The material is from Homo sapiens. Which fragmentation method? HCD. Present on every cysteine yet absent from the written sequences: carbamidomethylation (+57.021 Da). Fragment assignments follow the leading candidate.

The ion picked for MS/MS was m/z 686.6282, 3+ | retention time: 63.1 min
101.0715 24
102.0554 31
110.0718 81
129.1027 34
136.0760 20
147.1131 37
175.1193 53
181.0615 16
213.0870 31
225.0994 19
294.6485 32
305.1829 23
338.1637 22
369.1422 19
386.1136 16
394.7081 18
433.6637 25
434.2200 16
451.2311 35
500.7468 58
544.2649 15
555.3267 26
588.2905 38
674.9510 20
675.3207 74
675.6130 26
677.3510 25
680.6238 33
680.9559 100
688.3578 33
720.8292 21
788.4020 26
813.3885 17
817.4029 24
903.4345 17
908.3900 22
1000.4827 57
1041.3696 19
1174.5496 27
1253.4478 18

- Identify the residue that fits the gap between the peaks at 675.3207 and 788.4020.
  A residue mass of 113.0841, that of leucine or isoleucine (L/I), matches the observed gap of 113.0813.

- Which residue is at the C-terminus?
  Arginine (R)

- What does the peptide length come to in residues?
  Its length is 17 residues.

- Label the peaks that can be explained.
    680.9559 p-NH3+++
  110.0718 imm H
  675.3207 y5
  500.7468 y8++
  1000.4827 y8
  175.1193 y1
  588.2905 y4
  451.2311 y3
  680.6238 p-H2O+++
  294.6485 y4++
  213.0870 internal-PD
  102.0554 imm E
  1174.5496 y10
  788.4020 y6
  433.6637 b7-H2O++
  101.0715 a1
  338.1637 y5++
  908.3900 y15++
  720.8292 y12++
  225.0994 b2-H2O
  369.1422 b6-H2O++
  1041.3696 b9-NH3
  394.7081 y6++
  1253.4478 b11-NH3
  903.4345 y7
  386.1136 b3-NH3
  544.2649 y9++

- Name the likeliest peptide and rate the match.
  QNCSQHESSPDISHFER
P(correct): 99%

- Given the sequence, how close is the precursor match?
  Error -1.4 ppm vs. calculated m/z 686.6292.

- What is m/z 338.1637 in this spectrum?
  The peak at m/z 338.1637 is the ion y5++, which here means the last 5 residues (SHFER), charge 2+.